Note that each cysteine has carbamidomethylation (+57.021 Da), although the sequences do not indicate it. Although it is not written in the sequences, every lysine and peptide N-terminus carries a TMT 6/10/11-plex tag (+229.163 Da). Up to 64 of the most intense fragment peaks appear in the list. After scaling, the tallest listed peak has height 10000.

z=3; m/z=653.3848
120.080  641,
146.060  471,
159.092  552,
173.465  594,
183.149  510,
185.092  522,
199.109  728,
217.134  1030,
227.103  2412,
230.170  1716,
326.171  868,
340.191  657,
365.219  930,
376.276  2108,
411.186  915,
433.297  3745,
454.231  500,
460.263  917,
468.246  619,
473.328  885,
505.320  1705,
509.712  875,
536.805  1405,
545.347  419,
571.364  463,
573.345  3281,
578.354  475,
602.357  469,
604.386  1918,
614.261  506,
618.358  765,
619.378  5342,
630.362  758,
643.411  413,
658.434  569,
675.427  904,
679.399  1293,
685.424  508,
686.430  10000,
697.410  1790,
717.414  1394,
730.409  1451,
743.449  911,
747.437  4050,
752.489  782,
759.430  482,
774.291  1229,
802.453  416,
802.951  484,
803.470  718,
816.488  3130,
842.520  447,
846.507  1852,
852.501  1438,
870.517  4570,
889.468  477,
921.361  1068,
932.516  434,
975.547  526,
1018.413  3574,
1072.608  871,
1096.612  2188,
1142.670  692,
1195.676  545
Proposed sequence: M[Oxidation]LQVVPLEQAVEK
Confidence in the match: confident, 99%
PTMs: oxidation on M1
Elemental formula: C82[13C]8H154N18[15N]2O25S
Monoisotopic mass: 1957.1324 Da
Error: +0.1 ppm
Share of listed intensity explained: 18%
Bonds covered: 9 of 12
Protein match: WW domain-containing protein (CHLRE_10g421950v5, A0A2K3D995)
Position in protein: 641-653
Measured neutral mass: 1957.133 Da
Order not fixed by the main ion series: M1-Q3, P6-L7
Matched peaks: 376.276 = y1 +K, 505.320 = y2 +E, 604.386 = y3 +V, 675.427 = y4 +A, 803.470 = y5 +Q, 932.516 = y6 +E, 1142.670 = y8 +PL, 618.358 = b3 +M[Oxidation]LQ, 717.414 = b4 +V, 816.488 = b5 +V, 752.489 = b5-CH4SO, 230.170 = whole tag

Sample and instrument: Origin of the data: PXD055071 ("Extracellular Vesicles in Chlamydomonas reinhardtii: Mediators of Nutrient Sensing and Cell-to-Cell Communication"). The sample material stems from Chlamydomonas reinhardtii. The study examines extracellular vesicles released by the green microalga Chlamydomonas reinhardtii at different growth stages and under nitrogen depletion. EV proteomes were compared across logarithmic growth, nitrogen depletion and plateau (stationary) stage cultures, each in triplicate. Recorded for this sample: material: extracellular vesicles from culture medium. The peptides result from digestion with trypsin. Acquisition details: instrument Orbitrap Fusion, fragmentation HCD.